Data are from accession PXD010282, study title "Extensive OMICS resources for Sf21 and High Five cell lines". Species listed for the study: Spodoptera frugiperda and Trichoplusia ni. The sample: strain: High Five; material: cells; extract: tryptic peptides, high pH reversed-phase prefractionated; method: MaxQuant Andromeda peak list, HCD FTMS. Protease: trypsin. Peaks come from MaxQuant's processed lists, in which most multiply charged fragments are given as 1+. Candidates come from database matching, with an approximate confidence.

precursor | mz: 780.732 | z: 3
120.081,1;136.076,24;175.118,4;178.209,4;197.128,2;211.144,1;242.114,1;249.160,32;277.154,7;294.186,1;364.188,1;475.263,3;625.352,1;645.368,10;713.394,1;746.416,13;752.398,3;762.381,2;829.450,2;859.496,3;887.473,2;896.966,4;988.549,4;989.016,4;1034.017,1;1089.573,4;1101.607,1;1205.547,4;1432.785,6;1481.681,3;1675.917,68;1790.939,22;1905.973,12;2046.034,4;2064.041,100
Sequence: YISADN(deam)SRPSFLEITGIATQR
Confidence in the match: strong, 90%
Modifications: deamidation on N6 | Elemental formula: C102H162N28O35 | Matched intensity: 91% | Protein: Nuclear pore complex protein Nup154 (LOC113504413, A0A7E5WNZ7) | Taxon: Trichoplusia ni
Fragment matches: imm. F = 120.08; imm. Y = 136.08; y1 = 175.12; a2 = 249.16; b2 = 277.15; b3 = 364.19; y4 = 475.26; y6 = 645.37; y7 = 746.42; y15-18(2+) = 829.45; y8 = 859.50; y16-17(2+) = 887.47; y9 = 988.55; y18(2+) = 989.02; y13 = 1432.79; b13 = 1481.68; y15 = 1675.92; y16 = 1790.94; y17 = 1905.97; y19-18 = 2046.03; y19 = 2064.04